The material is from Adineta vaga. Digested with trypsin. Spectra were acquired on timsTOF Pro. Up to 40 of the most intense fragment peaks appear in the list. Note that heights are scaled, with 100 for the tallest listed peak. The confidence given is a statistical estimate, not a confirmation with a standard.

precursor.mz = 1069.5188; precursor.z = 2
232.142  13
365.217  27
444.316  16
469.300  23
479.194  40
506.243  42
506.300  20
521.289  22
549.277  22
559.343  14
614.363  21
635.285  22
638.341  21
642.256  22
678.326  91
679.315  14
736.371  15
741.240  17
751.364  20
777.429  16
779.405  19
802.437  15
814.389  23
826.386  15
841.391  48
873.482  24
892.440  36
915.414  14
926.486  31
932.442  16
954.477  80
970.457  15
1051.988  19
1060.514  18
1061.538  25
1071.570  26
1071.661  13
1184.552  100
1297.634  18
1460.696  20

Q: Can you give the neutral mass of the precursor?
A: The neutral mass is 2137.023 Da, from (m/z − 1.00728) × 2.

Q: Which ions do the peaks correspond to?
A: y4 444.316 | y5 559.343 | y7 777.429 | y8 892.440 | y10 1184.552 | y11 1297.634 | y12 1460.696 | b4 549.277 | b5 678.326 | b6 841.391 | b7 954.477 | a4 521.289 | parent-H2O^2 1060.514 | int YWE 479.194 | int YWEY 642.256

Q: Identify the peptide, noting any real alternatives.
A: AKYWEYIYEDSMDLIAK [99%]

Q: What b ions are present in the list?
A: b4, b5, b6 and b7.

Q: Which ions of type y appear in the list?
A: y4, y5, y7, y8, y10, y11 and y12.